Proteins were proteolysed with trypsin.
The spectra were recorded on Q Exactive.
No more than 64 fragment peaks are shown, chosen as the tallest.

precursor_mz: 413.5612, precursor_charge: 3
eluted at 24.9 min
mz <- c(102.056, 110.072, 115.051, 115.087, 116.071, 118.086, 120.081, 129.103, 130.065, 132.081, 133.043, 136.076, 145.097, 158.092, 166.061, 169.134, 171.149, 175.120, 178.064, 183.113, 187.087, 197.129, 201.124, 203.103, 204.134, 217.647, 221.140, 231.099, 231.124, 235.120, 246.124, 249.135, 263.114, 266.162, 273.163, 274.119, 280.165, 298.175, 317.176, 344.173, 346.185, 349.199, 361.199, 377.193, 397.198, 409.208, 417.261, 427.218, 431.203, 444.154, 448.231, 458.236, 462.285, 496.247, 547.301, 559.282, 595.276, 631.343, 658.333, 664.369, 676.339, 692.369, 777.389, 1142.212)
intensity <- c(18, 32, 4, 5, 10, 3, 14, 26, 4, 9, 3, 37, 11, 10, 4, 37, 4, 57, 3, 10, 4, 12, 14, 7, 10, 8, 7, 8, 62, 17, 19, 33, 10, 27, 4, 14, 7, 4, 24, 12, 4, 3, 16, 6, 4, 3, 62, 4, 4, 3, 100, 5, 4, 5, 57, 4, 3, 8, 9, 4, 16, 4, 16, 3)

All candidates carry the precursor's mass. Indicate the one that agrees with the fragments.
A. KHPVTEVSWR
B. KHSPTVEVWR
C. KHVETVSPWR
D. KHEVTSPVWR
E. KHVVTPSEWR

A. A count of matched b and y ions gives 9 for A, 3 for B, 3 for C, 3 for D and 3 for E.

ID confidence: 99%
Labelled peaks: 175.12: y1, 361.20: y2, 448.23: y3, 547.30: y4, 676.34: y5, 777.39: y6, 266.16: b2, 462.29: b4, 692.37: b6, 158.09: y1-NH3, 344.17: y2-NH3, 431.20: y3-NH3, 658.33: y5-H2O, 249.14: b2-NH3, 346.19: b3-NH3, 273.16: b5-H2O^2, 169.13: internal PV-CO, 183.11: internal VT-H2O, 197.13: internal PV, 201.12: internal VT, 203.10: internal TE-CO, 231.10: internal TE, 235.12: internal HP, 246.12: internal SW-CO, 274.12: internal SW, 280.17: internal PVT-H2O, 298.18: internal PVT, 427.22: internal PVTE, 102.06: immonium E, 110.07: immonium H